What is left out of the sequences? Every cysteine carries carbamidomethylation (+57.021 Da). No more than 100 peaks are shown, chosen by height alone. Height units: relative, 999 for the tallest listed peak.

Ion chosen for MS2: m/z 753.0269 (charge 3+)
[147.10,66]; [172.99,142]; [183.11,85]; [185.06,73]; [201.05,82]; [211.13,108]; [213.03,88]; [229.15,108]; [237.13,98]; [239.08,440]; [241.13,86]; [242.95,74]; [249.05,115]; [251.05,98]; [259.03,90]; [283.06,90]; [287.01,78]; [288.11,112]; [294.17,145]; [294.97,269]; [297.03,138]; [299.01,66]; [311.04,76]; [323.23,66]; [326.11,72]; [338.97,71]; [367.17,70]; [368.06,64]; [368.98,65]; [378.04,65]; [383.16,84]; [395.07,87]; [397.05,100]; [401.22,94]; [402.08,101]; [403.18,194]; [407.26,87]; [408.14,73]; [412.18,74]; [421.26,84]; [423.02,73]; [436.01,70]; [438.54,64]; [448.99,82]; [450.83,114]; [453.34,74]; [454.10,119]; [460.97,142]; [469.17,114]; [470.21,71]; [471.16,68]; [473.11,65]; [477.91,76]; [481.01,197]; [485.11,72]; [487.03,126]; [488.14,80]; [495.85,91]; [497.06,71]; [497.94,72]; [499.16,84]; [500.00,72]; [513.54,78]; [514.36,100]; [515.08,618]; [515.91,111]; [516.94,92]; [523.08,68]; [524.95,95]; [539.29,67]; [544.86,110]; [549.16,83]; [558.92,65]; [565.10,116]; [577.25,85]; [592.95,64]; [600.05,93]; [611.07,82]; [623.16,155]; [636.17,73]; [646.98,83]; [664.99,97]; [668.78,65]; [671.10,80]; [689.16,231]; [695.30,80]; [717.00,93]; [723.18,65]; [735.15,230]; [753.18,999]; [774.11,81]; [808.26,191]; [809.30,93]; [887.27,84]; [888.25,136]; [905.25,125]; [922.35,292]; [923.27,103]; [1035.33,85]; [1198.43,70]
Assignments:
y1 +K: 147.10
y2 +F: 294.17
y3 +L: 407.26
y5 +TD: 623.16
y7 +GQ: 808.26
y8 +N: 922.35
y9 +I: 1035.33
y10 +Y: 1198.43
y10^2: 600.05
b2 +DG: 172.99
b3 +D: 288.11
b4 +D: 403.18
b7 +IEE: 774.11
b8 +L: 887.27
y7 isotope: 809.30
y8 isotope: 923.27
Interpretation: DGDDIEELATYINGQTDLFK (99%)
Modified residues: none
Monoisotopic mass: 2256.0434 Da
Intensity explained: 17%
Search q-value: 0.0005
Neutral mass: 2256.059 Da
Residues whose order the peaks leave open: D1-G2, I5-E7, A9-T10, G14-Q15, T16-D17

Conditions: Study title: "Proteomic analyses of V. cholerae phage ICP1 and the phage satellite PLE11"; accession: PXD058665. Species in the dataset: Vibrio cholerae O1 biovar El Tor str. N16961 and Vibrio phage ICP1_2006_E. Sample conditions: strain: ICP1_2006_Dha_E deltaCRISPR deltacas2-3; material: purified ICP1 virions; genotype: PLE-negative host; treatment: infection with ICP1_2006_Dha_E deltaCRISPR deltacas2-3 at MOI 2.5. enzyme=trypsin. MS instrument: Orbitrap Fusion Lumos | fragmentation: HCD. Low-resolution MS/MS; allow 0.5 m/z on fragment masses.